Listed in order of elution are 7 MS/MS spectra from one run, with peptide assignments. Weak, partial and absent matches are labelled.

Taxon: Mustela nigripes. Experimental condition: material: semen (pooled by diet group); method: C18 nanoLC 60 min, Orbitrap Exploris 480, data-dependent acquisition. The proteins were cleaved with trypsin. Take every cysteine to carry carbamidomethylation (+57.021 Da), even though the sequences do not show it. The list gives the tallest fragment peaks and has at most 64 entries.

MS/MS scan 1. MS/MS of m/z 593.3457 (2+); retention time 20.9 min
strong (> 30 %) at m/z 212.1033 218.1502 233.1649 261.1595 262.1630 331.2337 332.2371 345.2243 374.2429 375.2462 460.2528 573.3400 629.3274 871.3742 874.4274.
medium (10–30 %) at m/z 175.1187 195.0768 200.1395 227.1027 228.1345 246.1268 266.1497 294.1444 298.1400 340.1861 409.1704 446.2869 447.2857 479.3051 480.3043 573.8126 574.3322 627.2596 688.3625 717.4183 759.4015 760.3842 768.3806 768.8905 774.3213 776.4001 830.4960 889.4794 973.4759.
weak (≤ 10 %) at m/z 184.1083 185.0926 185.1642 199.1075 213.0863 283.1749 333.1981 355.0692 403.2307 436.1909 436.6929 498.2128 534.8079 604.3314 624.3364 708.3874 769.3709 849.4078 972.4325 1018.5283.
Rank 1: VQQILTENLK (likely, 65%)
Ions assigned:
374.24,y3+
228.13,b2+
717.42,y6+
200.14,a2+
830.50,y7+
604.33,y5+
534.81,y9-H2O++

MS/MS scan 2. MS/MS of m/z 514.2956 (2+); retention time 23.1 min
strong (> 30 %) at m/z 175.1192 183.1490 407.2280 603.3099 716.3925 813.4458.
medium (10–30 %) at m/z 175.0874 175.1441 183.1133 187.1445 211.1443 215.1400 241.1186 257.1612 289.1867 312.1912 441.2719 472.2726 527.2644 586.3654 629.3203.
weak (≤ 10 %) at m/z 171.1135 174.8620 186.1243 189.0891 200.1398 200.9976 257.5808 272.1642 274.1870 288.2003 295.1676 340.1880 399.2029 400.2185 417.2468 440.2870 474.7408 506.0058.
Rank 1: LTPLGEELR (very likely, 85%)
Residues whose order the peaks leave open: L1-T2, G5-E6
Ions assigned:
603.31,y5+
813.45,y7+
175.12,y1+
716.39,y6+
183.15,int(PL-CO)
407.23,y7++
312.19,b3+
187.14,a2+
215.14,b2+
211.14,int(PL)
288.20,y2+
171.11,int(LG)
417.25,y3+
400.22,y3-NH3+

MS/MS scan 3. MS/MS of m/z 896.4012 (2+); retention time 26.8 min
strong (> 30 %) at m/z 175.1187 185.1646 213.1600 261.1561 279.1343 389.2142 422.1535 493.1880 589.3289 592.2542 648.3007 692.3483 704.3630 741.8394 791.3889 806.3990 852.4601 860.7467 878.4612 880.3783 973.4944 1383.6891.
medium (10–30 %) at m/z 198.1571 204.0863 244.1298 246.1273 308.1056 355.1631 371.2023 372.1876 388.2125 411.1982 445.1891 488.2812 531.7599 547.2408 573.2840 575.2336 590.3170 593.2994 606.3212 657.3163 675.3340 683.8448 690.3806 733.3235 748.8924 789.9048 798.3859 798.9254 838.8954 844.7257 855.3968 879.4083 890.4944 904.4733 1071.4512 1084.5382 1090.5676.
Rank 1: VIVS[+79.9663]NQS[+79.9663]LSDTVQNK (near certain, 99%)
Residues whose order the peaks leave open: V1-I2, V3-S7, N14-K15
Ions assigned:
213.16,b2+
185.16,a2+
791.39,y7+
261.16,y2+
389.21,y3+
973.49,y9-H3PO4+
704.36,y6+
589.33,y5+
372.19,y3-NH3+
371.20,y3-H2O+
904.47,y8+
488.28,y4+
244.13,y2-NH3+

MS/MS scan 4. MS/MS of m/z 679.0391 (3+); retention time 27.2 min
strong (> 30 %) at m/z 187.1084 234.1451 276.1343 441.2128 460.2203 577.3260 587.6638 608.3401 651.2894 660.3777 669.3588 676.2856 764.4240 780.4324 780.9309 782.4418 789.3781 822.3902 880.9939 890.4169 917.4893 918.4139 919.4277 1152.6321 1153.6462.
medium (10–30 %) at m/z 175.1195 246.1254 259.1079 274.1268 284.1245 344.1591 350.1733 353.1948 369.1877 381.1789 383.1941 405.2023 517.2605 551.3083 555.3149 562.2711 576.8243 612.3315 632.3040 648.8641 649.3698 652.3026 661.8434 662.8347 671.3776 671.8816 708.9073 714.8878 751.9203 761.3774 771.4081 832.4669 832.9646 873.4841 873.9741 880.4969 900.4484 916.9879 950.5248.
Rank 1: FQPPGEVKPPVAQPVMVSK (toss-up, 60%)
Ions assigned:
276.13,b2+
660.38,y6+
1152.63,y11+
234.15,y2+
259.11,b2-NH3+
576.82,y11++
771.41,y7-NH3+
880.50,y17++

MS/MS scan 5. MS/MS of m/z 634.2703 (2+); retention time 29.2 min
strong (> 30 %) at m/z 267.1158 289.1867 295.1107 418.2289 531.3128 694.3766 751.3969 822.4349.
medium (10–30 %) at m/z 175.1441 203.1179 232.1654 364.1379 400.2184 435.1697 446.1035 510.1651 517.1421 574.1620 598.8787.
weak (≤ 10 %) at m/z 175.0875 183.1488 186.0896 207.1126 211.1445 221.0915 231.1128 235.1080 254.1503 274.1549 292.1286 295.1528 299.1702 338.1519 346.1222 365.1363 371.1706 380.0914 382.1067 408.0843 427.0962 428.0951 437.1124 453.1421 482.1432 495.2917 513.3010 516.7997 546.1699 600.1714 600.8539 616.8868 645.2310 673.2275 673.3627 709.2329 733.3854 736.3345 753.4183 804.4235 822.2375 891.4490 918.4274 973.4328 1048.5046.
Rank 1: unassigned

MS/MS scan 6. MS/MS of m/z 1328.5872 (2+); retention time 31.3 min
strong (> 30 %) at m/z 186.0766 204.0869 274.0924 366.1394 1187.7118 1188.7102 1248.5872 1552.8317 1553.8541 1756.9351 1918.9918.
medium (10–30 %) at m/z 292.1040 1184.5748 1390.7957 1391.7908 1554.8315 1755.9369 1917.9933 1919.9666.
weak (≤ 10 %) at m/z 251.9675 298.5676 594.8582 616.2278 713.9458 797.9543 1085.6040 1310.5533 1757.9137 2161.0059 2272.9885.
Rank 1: unassigned

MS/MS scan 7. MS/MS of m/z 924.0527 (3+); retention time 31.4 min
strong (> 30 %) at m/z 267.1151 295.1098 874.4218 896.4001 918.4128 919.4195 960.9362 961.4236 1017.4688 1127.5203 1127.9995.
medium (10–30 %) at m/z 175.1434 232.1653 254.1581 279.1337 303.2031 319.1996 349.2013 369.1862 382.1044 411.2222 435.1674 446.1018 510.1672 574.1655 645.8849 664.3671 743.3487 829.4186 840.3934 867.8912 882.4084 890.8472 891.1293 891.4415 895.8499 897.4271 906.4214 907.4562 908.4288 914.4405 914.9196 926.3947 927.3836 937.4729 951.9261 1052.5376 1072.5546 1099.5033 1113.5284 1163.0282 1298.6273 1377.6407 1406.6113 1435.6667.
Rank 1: unknown